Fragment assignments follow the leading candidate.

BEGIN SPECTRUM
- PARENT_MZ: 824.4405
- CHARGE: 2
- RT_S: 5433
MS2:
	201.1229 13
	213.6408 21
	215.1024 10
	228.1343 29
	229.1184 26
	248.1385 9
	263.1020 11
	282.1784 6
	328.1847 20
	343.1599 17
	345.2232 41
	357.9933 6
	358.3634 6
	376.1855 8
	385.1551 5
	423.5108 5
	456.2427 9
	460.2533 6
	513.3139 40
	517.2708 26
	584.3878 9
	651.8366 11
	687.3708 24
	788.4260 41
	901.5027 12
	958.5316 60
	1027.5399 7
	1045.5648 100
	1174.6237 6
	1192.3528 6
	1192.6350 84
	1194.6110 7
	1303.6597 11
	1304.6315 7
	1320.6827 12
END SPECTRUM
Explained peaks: 1045.5648 y10; 1192.6350 y11; 958.5316 y9; 345.2232 y3; 788.4260 y7; 228.1343 internal VQ; 229.1184 b2; 517.2708 y5; 687.3708 y6; 328.1847 b3; 343.1599 internal DVQ; 201.1229 a2; 1320.6827 y12; 901.5027 y8; 651.8366 y12-H2O^2+; 1303.6597 b12; 215.1024 internal DV; 456.2427 b4; 1027.5399 y10-H2O; 1174.6237 y11-H2O; 460.2533 y4
Candidates:
  LDVQFSGLTK(+42.01)GDAVR, near certain
Mods: acetylation on K10; Error: +2.2 ppm; Share of listed intensity explained: 79%; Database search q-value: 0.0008; Source protein: Filamin-A (FLNA, P21333); Residues: 907-921

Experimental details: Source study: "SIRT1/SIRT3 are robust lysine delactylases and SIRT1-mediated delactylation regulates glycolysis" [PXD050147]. organism=Homo sapiens. Sample conditions: strain: HepG2; material: cells; health: hepatoblastoma; genotype: wild type; extract: lysine acetylation peptide enrichment (pan anti-Kac). Proteins were subjected to digestion with trypsin. Fragmentation by HCD; spectra measured on Q Exactive HF.